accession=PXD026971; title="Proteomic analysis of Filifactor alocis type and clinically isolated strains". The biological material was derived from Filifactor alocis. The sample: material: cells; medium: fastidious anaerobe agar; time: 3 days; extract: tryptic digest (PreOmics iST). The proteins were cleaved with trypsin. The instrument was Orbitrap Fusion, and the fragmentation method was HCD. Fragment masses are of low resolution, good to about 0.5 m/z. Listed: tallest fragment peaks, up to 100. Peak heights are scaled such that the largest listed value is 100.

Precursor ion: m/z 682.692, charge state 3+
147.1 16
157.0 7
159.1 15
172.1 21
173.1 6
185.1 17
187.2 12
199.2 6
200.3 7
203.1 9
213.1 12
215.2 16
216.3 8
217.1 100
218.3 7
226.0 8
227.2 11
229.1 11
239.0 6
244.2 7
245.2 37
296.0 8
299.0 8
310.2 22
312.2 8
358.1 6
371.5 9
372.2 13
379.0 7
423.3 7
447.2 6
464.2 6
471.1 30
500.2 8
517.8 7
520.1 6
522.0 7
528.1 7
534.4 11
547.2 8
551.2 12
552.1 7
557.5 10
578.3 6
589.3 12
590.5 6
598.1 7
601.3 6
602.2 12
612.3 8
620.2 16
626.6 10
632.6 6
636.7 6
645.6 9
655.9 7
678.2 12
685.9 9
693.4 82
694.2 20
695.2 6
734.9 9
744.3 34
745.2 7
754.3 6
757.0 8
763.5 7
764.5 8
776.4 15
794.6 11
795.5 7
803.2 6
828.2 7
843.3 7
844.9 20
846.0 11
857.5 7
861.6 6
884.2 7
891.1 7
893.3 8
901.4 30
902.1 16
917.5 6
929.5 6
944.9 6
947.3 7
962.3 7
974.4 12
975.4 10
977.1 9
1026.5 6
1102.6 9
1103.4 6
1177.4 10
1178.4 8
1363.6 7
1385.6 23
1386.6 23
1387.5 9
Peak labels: 147.1 is y1 +K; 310.2 is y2 +Y; 917.5 is y7; 974.4 is y8 +G; 1102.6 is y9 +Q; 601.3 is y10^2+ +V; 1385.6 is y12 +PS; 693.4 is y12^2+; 744.3 is y13^2+ +T; 794.6 is y14^2+ +T; 844.9 is y15^2+ +T; 901.4 is y16^2+ +L; 245.2 is b2 +MI; 358.1 is b3 +L; 763.5 is y6-17; 734.9 is y13-18^2+; 227.2 is b2-18; 1363.6 is b13-18; 217.1 is a2; 1103.4 is y9 13C; 1386.6 is y12 13C
Potential peptides:
- MILTTTPSVQGHDIIEYK | secure
Modified residues: none | Monoisotopic mass: 2045.0503 Da | Matched intensity: 40% | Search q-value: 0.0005 | Protein's organism: Filifactor alocis | Measured neutral mass: 2045.054 Da | Residues the ladder does not order: M1-I2, P7-S8, H12-E16